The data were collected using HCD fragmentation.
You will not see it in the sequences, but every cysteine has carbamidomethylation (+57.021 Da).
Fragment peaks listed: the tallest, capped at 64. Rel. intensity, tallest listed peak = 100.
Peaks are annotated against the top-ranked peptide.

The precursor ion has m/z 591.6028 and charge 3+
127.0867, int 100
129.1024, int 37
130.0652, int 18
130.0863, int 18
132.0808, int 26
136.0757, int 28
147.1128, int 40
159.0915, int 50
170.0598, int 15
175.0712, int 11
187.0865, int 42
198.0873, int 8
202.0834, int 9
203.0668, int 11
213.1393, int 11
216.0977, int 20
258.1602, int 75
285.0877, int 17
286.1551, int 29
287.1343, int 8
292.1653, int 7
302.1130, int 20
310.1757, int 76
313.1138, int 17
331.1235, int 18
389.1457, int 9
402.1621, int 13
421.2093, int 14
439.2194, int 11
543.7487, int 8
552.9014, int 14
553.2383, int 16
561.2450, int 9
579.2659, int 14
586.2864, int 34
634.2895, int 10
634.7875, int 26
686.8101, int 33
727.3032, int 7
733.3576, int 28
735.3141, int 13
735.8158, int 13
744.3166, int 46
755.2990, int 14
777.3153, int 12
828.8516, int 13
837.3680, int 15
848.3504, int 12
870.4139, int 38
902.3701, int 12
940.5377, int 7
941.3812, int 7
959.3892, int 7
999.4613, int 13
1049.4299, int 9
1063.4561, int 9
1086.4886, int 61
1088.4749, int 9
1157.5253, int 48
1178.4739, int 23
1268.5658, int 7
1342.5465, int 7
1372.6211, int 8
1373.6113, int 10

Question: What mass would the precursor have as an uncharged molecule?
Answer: By the relation M = (m/z − 1.00728) × 3, M is 1771.787 Da.

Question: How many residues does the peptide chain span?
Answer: The peptide has 14 residues.

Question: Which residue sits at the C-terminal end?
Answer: That is lysine (K).

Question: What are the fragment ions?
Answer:
ion	m/z
y1	147.1128
y2	310.1757
y3	439.2194
y4	586.2864
y5	733.3576
y6	870.4139
y7	999.4613
y8	1086.4886
y8++	543.7487
y9	1157.5253
y9++	579.2659
y11	1372.6211
y11++	686.8101
y13++	837.3680
b2	286.1551
y1-H2O	129.1024
y1-NH3	130.0863
y2-H2O	292.1653
y3-H2O	421.2093
y10-NH3	1268.5658
y10-H2O++	634.2895
y10-NH3++	634.7875
y12-H2O++	735.3141
y12-NH3++	735.8158
y13-NH3++	828.8516
a2	258.1602
int(DS-CO)	175.0712
int(SQ-H2O)	198.0873
int(DS)	203.0668
int(SQ)	216.0977
int(SQA)	287.1343
int(WD)	302.1130
int(DSQ-H2O)	313.1138
int(DSQ)	331.1235
int(WDS)	389.1457
int(DSQA)	402.1621
int(EHFF)	561.2450
imm(Y)	136.0757
imm(W)	159.0915

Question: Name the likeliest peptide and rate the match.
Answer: VWDSQASEHFFEYK (confidence 99%)